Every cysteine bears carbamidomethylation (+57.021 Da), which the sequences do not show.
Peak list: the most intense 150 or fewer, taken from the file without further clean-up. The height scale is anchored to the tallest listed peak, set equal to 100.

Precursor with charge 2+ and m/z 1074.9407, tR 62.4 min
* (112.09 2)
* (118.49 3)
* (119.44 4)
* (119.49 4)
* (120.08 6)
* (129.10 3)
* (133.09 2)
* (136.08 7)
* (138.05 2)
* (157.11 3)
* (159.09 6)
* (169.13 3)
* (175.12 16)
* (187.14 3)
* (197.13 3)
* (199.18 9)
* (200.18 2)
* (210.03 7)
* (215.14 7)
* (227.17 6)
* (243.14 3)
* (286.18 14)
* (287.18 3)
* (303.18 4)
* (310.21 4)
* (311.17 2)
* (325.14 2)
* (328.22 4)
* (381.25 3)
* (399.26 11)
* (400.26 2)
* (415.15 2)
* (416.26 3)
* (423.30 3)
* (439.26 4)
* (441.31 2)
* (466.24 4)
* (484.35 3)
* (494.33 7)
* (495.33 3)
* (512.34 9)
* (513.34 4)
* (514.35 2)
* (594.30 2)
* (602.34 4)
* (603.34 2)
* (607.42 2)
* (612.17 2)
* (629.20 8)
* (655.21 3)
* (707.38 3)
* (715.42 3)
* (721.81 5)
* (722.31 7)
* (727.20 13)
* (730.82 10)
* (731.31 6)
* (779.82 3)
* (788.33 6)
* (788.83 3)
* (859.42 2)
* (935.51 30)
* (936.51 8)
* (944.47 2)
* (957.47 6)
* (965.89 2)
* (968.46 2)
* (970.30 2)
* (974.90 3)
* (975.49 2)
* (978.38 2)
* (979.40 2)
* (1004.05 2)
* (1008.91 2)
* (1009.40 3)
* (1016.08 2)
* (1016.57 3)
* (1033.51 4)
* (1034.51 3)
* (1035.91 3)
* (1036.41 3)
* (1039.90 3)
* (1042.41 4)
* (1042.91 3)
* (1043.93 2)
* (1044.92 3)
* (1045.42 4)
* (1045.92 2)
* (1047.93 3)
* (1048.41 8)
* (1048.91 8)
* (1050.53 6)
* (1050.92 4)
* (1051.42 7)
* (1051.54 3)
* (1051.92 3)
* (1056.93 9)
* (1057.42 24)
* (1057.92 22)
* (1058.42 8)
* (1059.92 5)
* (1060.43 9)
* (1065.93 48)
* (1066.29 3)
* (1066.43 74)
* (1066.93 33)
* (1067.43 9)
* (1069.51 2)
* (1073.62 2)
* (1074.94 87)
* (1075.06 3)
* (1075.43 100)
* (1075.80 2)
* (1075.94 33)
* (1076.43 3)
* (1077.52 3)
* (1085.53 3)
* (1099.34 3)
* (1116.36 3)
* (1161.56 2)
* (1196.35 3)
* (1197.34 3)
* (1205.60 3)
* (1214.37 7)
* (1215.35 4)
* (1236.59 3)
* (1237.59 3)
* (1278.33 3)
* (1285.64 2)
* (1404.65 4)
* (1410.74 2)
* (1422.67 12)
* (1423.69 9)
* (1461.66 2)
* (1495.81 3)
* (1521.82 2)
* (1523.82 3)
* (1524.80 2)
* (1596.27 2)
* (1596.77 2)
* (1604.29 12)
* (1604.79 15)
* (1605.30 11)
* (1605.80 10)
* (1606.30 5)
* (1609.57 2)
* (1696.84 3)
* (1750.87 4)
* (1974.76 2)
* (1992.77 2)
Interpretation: NSWGEDWGEDGYIWIQR + a potassium ion in place of a proton (+37.956 Da) (site open), probability 0.90
From protein: Maturing seed protein (P34, O64458)
Fragment matches: y_1+ = 175.12, y_2+ = 303.18, y_3+ = 416.26, y_4+ = 602.34, y_5+ = 715.42, y_7+ = 935.51, y_8+ = 1050.53, y_10+ = 1236.59, y_11+ = 1422.67, b_5+ = 612.17, b_6+ = 727.20, b_8+ = 970.30, b_9+ = 1099.34, b_10+ = 1214.37, b_16+ = 1974.76, y_1-H2O+ = 157.11, y_8-NH3+ = 1033.51, y_9-H2O+ = 1161.56, y_11-H2O+ = 1404.65, y_15-NH3++ = 965.89, y_16-H2O++ = 1008.91, b_10-H2O+ = 1196.35, parent-H2O++ = 1065.93, parent-NH3++ = 1066.43, parent++ = 1074.94, R-NH3 immonium = 112.09, Y immonium = 136.08, W immonium = 159.09, y_4+ isotope = 603.34, y_7+ isotope = 936.51, y_16-H2O++ isotope = 1009.40, y_8-NH3+ isotope = 1034.51, parent-NH3++ isotope = 1066.93, parent-NH3++ 2nd isotope = 1067.43, parent++ isotope = 1075.43, parent++ 2nd isotope = 1075.94, parent++ 3rd isotope = 1076.43, y_10+ isotope = 1237.59, y_11+ isotope = 1423.69

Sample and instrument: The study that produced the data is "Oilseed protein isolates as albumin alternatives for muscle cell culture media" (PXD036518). Experimental condition: organism: Glycine max; material: soybean protein isolate; extract: alkaline extraction, acid precipitation, soluble at pH 7.2, ultrafiltration 3 kDa. The peptides result from digestion with trypsin. The mass spectrometer used was Orbitrap Exploris 480, with HCD as the fragmentation method.